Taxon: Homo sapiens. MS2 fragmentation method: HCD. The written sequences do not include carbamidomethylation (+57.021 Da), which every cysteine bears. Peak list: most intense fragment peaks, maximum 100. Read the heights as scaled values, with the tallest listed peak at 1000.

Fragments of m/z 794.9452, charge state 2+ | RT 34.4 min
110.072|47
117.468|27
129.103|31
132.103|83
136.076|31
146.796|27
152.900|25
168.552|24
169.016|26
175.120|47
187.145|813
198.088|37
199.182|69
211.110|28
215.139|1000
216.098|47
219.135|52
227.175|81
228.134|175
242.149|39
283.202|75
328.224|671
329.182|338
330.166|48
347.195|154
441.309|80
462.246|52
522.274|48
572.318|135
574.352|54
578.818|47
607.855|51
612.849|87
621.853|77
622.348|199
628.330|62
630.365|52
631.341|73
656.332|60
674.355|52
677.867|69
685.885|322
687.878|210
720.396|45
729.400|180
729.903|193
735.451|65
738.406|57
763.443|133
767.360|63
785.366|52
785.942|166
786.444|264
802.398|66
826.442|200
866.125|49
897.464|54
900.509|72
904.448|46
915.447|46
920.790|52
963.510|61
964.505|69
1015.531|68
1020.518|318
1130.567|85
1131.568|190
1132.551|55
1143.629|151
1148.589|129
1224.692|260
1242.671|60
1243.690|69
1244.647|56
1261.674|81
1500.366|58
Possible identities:
1. TLLLQGHHDKVQSL, near certain, 99%
Share of listed intensity explained: 81% | Bond coverage: 12 of 13 | From protein: WD repeat and FYVE domain-containing protein 1 (WDFY1, Q8IWB7) | Measured neutral mass: 1587.876 Da
Labelled peaks:
- immonium H, 110.072
- y1, 132.103
- a2, 187.145
- QS-H2O internal, 198.088
- LL-CO internal, 199.182
- b2, 215.139
- QS internal, 216.098
- y2, 219.135
- LL internal, 227.175
- VQ internal, 228.134
- LQ internal, 242.149
- b3, 328.224
- y3-H2O, 329.182
- y3-NH3, 330.166
- y3, 347.195
- b4, 441.309
- b10++, 572.318
- y5, 574.352
- b11-H2O++, 612.849
- b11++, 621.853
- y11++, 631.341
- b12++, 685.885
- y12++, 687.878
- b13-H2O++, 720.396
- b13++, 729.400
- b13++ 13C, 729.903
- a7, 735.451
- b7, 763.443
- precursor-H2O++, 785.942
- precursor-NH3++, 786.444
- y7, 826.442
- b8, 900.509
- y8, 963.510
- y8 13C, 964.505
- b9, 1015.531
- y9, 1020.518
- y10-H2O, 1130.567
- y10-NH3, 1131.568
- b10, 1143.629
- y10, 1148.589
- b11-H2O, 1224.692
- y11-NH3, 1244.647
- y11, 1261.674